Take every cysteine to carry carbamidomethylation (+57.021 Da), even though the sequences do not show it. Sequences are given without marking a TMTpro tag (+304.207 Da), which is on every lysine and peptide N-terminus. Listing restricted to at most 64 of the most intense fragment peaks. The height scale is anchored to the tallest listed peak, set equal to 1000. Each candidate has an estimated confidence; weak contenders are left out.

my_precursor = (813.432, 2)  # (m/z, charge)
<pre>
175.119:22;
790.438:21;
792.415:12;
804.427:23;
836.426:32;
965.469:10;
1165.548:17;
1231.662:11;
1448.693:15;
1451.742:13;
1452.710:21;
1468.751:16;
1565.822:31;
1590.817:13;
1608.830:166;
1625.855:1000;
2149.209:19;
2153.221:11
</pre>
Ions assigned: 175.119: y1 +R, 836.426: y8, 965.469: y9 +E, 1165.548: y11 +AE, 790.438: b4, 1231.662: b9, 1451.742: b11 +YG, 804.427: prec-H2O++, 1625.855: prec
Likeliest peptide: RAEEGPSLSYGR [very likely]
Mods: only the fixed ones; Calculated monoisotopic mass: 1624.8494 Da; Organism: Python bivittatus

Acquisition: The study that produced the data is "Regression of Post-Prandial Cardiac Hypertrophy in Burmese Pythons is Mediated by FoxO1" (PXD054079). Source organism: Python bivittatus. Sample conditions: material: heart ventricle tissue; mixed: pooled feeding timepoints (TMT multiplex). Cleavage enzyme: trypsin. Instrument = Q Exactive HF-X. These are deconvoluted peaks, so an ion of higher charge, the precursor included, can appear at its 1+ m/z.